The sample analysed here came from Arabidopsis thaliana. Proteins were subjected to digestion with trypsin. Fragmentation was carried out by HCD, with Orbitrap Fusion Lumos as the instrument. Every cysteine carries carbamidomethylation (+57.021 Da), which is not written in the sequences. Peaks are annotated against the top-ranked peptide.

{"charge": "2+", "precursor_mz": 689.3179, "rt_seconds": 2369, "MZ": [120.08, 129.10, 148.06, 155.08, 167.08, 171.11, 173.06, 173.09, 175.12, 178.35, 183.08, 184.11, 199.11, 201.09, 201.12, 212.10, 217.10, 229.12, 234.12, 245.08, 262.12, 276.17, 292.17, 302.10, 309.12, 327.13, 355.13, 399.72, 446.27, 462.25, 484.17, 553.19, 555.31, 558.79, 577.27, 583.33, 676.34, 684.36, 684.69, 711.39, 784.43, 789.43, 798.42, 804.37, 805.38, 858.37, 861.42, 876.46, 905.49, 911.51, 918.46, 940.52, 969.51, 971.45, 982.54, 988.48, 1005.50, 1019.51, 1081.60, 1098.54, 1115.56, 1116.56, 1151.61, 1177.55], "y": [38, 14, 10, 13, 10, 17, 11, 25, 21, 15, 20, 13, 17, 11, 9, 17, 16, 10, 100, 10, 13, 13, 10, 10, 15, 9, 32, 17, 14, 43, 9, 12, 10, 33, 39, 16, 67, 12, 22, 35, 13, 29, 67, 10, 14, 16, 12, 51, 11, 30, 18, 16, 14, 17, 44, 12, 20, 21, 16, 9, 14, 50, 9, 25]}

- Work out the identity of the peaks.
  175.12 → y1+ +R
276.17 → y2+ +T
462.25 → y3+ +W
577.27 → y4+ +D
676.34 → y5+ +V
789.43 → y6+ +I
876.46 → y7+ +S
1005.50 → y8+ +E
1177.55 → y10+ +GD
201.09 → b2+ +EA
988.48 → y8-NH3+
183.08 → b2-H2O+
355.13 → b4-H2O+
484.17 → b5-H2O+
173.09 → a2+
302.10 → int GDE

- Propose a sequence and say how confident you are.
  EAGDESIVDWTR
Conf.: near certain, 99%
Other possibilities: nothing close

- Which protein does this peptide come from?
  Adenine nucleotide alpha hydrolases-like superfamily protein (RD2, Q94II5), residues 176 to 187; it is shared, with other genes numbering 2.

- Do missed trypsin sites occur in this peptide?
  No missed sites.

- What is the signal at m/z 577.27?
  m/z 577.27 is labelled y4+, which refers to the last 4 residues (DWTR), charge 1+.